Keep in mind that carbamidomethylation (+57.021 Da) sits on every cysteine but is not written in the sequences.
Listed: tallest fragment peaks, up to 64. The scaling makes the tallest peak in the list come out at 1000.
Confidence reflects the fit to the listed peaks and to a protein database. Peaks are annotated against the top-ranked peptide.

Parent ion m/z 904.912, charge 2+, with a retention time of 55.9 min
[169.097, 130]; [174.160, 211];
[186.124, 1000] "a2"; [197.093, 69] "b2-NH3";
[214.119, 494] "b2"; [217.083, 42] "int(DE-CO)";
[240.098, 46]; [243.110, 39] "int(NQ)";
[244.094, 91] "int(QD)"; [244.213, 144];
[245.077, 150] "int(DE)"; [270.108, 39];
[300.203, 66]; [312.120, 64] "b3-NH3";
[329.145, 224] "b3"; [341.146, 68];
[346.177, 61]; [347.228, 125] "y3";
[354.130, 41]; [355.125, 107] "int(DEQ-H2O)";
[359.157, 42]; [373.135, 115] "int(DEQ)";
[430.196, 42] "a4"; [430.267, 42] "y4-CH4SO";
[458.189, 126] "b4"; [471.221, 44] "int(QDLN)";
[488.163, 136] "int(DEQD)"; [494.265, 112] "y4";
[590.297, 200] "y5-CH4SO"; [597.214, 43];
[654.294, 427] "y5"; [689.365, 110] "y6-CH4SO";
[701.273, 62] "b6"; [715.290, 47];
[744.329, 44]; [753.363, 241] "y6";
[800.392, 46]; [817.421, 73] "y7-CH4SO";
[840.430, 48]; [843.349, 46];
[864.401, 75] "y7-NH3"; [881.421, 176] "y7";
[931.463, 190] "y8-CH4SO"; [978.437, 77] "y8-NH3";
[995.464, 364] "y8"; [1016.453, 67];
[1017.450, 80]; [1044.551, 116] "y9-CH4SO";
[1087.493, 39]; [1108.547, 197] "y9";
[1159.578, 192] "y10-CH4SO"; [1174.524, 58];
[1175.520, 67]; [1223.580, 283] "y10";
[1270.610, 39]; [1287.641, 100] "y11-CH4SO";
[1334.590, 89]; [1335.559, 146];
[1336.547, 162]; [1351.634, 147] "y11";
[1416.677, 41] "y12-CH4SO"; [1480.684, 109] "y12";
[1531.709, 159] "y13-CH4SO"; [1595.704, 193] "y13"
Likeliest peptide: NVDEQDLNQVCM(ox)SIK (confidence 99%)
Backbone bonds with an ion: 11 of 14 | Residues whose order the peaks leave open: N1-V2, S13-K15

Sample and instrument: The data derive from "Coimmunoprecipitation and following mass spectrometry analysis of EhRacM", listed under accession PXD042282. The sample was prepared from Entamoeba histolytica HM-1:IMSS. The proteins underwent trypsin digestion. Analysis was carried out on Orbitrap Fusion Lumos.